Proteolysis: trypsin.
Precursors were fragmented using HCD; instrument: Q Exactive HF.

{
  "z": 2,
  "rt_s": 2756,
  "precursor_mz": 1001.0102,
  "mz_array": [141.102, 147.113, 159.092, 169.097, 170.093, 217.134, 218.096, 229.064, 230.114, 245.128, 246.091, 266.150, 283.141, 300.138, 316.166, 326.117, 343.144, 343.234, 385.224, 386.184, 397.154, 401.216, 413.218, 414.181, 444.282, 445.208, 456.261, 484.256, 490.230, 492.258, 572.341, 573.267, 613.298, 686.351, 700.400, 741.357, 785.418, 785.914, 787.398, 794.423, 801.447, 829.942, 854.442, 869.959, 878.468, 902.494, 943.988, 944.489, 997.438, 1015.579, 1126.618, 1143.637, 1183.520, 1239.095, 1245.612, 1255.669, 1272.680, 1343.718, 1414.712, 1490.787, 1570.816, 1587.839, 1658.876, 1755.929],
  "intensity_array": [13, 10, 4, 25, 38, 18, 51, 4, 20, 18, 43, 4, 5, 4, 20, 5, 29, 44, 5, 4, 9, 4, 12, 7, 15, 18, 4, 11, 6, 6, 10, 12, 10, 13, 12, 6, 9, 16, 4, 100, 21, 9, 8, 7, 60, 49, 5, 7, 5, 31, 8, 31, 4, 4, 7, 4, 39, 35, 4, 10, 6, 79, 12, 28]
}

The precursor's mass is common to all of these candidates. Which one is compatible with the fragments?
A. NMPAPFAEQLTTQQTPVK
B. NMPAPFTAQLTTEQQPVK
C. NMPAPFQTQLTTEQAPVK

Option A, NMPAPFAEQLTTQQTPVK. Matching b and y ions: 22 for A, 14 for B and 14 for C.

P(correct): 99%
Peak identities: 147.113 is y1 | 343.234 is y3 | 444.282 is y4 | 572.341 is y5 | 700.400 is y6 | 801.447 is y7 | 902.494 is y8 | 1015.579 is y9 | 1143.637 is y10 | 1272.680 is y11 | 1343.718 is y12 | 1490.787 is y13 | 1587.839 is y14 | 794.423 is y14²⁺ | 1658.876 is y15 | 829.942 is y15²⁺ | 1755.929 is y16 | 878.468 is y16²⁺ | 943.988 is y17²⁺ | 246.091 is b2 | 343.144 is b3 | 414.181 is b4 | 1126.618 is y10-NH3 | 1570.816 is y14-NH3 | 785.418 is y14-H2O²⁺ | 785.914 is y14-NH3²⁺ | 869.959 is y16-NH3²⁺ | 229.064 is b2-NH3 | 326.117 is b3-NH3 | 397.154 is b4-NH3 | 218.096 is a2 | 386.184 is a4 | 141.102 is internal-PA-CO | 169.097 is internal-PA | 217.134 is internal-PF-CO | 230.114 is internal-TQ | 245.128 is internal-PF | 266.150 is internal-PAP | 300.138 is internal-MPA | 316.166 is internal-APF | 413.218 is internal-PAPF | 445.208 is internal-PFAE | 484.256 is internal-PAPFA | 573.267 is internal-PFAEQ | 613.298 is internal-PAPFAE | 686.351 is internal-PFAEQL | 944.489 is y17²⁺ isotope